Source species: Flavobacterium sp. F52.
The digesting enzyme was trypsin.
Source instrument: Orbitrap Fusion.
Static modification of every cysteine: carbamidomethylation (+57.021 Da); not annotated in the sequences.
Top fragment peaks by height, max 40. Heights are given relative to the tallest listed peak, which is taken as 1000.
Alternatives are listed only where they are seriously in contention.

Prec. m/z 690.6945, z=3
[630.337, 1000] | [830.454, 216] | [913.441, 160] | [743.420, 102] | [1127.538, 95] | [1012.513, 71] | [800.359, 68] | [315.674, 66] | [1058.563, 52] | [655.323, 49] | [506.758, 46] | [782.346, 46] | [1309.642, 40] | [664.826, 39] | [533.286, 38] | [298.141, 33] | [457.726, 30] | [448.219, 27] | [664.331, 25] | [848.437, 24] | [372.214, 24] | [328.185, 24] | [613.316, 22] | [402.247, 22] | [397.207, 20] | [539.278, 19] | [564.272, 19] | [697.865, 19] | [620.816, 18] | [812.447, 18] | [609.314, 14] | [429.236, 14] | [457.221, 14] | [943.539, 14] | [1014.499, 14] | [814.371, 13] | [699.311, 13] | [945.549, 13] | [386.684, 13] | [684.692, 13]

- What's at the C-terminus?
  That is arginine (R).

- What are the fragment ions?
  402.247 → y3 +LNR
533.286 → y4 +M
630.337 → y5 +P
315.674 → y5^2
743.420 → y6 +L
372.214 → y6^2
830.454 → y7 +S
943.539 → y8 +L
1058.563 → y9 +D
539.278 → b5
699.311 → b6 +C
800.359 → b7 +T
913.441 → b8 +L
1012.513 → b9 +V
1127.538 → b10 +D
613.316 → y5-17
812.447 → y7-18
782.346 → b7-18
1309.642 → b12-18
684.692 → p-18^3
328.185 → int. LVD
429.236 → int. TLVD

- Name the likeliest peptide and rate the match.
  VPDLNCTLVDLSLPMLNR (confidence 98%)

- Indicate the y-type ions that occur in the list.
  y3, y4, y5, y6, y7, y8 and y9.

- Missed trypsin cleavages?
  None.

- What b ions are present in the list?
  b5, b6, b7, b8, b9 and b10.

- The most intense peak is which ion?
  m/z 630.337 corresponds to y5, i.e. the last 5 residues (PMLNR), charge 1+.